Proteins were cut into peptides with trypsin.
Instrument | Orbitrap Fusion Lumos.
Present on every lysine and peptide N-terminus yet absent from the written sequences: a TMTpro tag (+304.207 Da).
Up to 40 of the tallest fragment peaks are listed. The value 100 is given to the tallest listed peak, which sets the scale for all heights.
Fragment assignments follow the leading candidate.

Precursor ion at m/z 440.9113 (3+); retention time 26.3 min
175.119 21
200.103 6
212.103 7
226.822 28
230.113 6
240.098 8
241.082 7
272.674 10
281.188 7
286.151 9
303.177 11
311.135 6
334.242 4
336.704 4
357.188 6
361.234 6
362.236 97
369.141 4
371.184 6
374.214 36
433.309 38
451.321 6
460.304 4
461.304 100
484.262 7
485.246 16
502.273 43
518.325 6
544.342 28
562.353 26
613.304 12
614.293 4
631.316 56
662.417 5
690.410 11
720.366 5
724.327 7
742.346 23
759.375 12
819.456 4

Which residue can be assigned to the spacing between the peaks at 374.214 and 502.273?
The difference is 128.059, which corresponds to glutamine (Q), residue mass 128.059.

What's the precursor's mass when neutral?
1319.712 Da, found by subtracting 1.00728 from the m/z and multiplying the difference by 3.

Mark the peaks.
175.119 y1+ | 200.103 int(QA) | 212.103 int(TQ-H2O) | 230.113 int(TQ) | 286.151 y2-NH3+ | 303.177 y2+ | 334.242 a1+ | 357.188 y3-NH3+ | 362.236 b1+ | 371.184 y6-H2O++ | 374.214 y3+ | 433.309 a2+ | 461.304 b2+ | 484.262 y4-H2O+ | 485.246 y4-NH3+ | 502.273 y4+ | 544.342 b3-H2O+ | 562.353 b3+ | 613.304 y5-H2O+ | 614.293 y5-NH3+ | 631.316 y5+ | 662.417 a4+ | 690.410 b4+ | 742.346 y6-NH3+ | 759.375 y6+ | 819.456 b5+

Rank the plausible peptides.
GVTQEQAQR - confident

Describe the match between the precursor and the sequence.
Since the calculated m/z is 440.9112, the error works out to +0.2 ppm.